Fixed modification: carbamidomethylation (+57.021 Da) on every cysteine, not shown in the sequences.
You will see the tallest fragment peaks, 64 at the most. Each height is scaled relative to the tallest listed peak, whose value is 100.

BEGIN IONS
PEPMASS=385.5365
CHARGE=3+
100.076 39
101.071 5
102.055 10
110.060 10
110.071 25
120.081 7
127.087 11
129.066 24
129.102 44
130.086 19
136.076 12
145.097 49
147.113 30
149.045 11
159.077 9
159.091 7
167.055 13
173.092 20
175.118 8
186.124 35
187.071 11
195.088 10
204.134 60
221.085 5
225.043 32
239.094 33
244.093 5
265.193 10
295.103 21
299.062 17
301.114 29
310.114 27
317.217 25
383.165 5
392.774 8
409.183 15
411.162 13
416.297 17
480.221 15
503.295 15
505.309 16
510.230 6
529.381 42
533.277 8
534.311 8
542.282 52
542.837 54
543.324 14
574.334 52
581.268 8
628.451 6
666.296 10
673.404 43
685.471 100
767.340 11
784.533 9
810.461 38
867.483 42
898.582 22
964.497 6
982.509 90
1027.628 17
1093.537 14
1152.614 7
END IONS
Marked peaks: 147.113 y(1) +K; 204.134 y(2) +G; 317.217 y(3) +L; 503.295 y(4) +W; 574.334 y(5) +A; 673.404 y(6) +V; 810.461 y(7) +H; 867.483 y(8) +G; 982.509 y(9) +D; 542.282 y(10)++ +T; 173.092 b(2) +AT; 581.268 b(6); 129.102 y(1)-H2O; 130.086 y(1)-NH3; 186.124 y(2)-H2O; 964.497 y(9)-H2O; 533.277 y(10)-H2O++; 145.097 a(2); 195.088 int. GH; 310.114 int. DGH; 409.183 int. DGHV; 411.162 int. TDGH; 110.071 immonium H; 159.091 immonium W
Candidate peptides:
1. ATDGHVAWLGK [0.99]
Modified residues: none; Elemental formula: C52H79N15O15; Error: -0.3 ppm; Matched intensity: 51%

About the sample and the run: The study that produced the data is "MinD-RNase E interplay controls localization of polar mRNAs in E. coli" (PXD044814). The analysed material came from Escherichia coli. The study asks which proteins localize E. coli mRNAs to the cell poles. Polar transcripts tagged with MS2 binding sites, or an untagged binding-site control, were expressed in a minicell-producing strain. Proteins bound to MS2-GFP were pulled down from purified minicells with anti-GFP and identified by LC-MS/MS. The sample: strain: chi1488 (minicell-producing); material: minicells (cell poles); extract: anti-GFP pull-down of MS2-GFP-bound RNA, on-bead tryptic digest. The sample was digested using trypsin. Spectra from Q Exactive Plus. The peak lists were processed by MaxQuant, which moves fragments of known charge to their 1+ m/z.